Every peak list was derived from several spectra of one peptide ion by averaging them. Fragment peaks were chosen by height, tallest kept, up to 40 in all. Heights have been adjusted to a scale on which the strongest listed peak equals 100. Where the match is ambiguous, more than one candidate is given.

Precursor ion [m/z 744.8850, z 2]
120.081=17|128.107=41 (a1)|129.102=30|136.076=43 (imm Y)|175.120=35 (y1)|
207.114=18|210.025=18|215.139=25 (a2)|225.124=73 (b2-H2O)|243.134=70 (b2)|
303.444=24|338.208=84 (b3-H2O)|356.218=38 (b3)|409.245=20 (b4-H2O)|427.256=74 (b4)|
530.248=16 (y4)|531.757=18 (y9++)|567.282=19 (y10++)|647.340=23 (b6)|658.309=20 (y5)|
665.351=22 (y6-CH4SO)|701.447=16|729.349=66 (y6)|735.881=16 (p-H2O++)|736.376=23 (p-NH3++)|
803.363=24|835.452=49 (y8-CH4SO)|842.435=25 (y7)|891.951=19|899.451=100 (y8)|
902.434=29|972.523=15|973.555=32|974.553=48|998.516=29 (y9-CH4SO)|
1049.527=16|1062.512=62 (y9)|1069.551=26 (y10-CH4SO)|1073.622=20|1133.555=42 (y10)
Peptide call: (+42.01)-LSIAYGIAQAM(+15.99)HR
How sure: 98%
Molecular formula: C65H105N19O19S | Theoretical neutral mass: 1487.7555 Da | Intensity explained: 77% | Cleavages seen: 9 of 12

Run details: Source species: Escherichia coli. Peptide fragmentation: HCD.